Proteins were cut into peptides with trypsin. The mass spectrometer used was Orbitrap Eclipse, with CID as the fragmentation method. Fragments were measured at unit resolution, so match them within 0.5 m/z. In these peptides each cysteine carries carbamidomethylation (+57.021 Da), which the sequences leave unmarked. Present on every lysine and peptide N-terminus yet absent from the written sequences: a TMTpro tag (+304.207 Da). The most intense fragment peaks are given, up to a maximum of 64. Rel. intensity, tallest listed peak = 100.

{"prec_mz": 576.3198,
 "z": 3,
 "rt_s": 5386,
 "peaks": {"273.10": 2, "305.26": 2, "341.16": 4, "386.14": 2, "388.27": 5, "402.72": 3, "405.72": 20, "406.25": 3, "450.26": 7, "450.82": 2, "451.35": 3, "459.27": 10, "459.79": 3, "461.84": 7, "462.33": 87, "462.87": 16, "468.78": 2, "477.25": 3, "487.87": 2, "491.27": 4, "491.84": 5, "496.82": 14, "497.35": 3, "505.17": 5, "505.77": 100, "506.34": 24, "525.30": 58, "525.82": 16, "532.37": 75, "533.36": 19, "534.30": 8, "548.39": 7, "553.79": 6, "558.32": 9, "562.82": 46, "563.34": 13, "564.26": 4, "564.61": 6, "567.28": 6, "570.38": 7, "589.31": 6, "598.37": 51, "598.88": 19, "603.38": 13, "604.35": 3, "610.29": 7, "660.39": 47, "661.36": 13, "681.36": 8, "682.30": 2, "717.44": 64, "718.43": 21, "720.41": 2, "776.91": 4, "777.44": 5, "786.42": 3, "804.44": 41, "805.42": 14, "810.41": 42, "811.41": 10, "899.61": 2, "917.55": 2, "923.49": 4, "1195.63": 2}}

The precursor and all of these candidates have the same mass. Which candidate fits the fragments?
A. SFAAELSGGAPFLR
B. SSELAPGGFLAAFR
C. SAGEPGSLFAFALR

Option A, SFAAELSGGAPFLR.

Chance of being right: 99%
Peak assignments: {"y4": 532.37, "y5": 603.38, "y6": 660.39, "y7": 717.44, "y8": 804.44, "y8 2+": 402.72, "y9": 917.55, "y9 2+": 459.27, "b3": 610.29, "b4": 681.36, "b5": 810.41, "b5 2+": 405.72, "b6": 923.49, "b6 2+": 462.33, "b7 2+": 505.77, "b9 2+": 562.82, "b10": 1195.63, "b10 2+": 598.37, "b12 2+": 720.41, "b13 2+": 776.91, "y8-H2O": 786.42, "y9-H2O 2+": 450.26, "b7-H2O 2+": 496.82, "b8-H2O 2+": 525.30, "b9-H2O 2+": 553.79, "b10-H2O 2+": 589.31, "y4 isotope": 533.36, "y5 isotope": 604.35, "y6 isotope": 661.36, "b4 isotope": 682.30, "y7 isotope": 718.43, "y8 isotope": 805.42, "b5 isotope": 811.41}